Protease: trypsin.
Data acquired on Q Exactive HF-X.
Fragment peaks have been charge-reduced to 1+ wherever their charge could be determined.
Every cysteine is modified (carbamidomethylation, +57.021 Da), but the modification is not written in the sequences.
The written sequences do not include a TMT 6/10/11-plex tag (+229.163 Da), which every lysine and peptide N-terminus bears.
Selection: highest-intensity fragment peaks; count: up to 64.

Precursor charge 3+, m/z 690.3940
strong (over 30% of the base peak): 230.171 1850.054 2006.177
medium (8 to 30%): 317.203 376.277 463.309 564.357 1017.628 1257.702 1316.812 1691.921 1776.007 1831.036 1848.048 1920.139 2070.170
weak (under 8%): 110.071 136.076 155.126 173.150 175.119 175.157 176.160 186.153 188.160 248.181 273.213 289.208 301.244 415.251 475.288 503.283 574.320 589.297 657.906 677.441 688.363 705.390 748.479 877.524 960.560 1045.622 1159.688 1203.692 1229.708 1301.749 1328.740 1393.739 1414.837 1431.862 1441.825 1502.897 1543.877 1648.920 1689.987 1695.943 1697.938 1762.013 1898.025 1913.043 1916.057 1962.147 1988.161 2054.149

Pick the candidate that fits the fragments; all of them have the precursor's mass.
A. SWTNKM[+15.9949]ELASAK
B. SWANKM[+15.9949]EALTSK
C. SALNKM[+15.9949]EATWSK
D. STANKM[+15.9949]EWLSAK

Answer: B
Tally of matched b and y ions: 3 for A, 11 for B, 3 for C and 2 for D.

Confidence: 99%
Assignments:
| m/z | ion |
|---|---|
| 376.277 | y1 |
| 463.309 | y2 |
| 564.357 | y3 |
| 677.441 | y4 |
| 748.479 | y5 |
| 877.524 | y6 |
| 317.203 | b1 |
| 503.283 | b2 |
| 574.320 | b3 |
| 688.363 | b4 |
| 1045.622 | b5 |
| 960.560 | y7-CH4SO |
| 1431.862 | y9-CH4SO |
| 1502.897 | y10-CH4SO |
| 1257.702 | b7-CH4SO |
| 1328.740 | b8-CH4SO |
| 1441.825 | b9-CH4SO |
| 289.208 | a1 |
| 475.288 | a2 |
| 1017.628 | a5 |
| 230.171 | tag ion |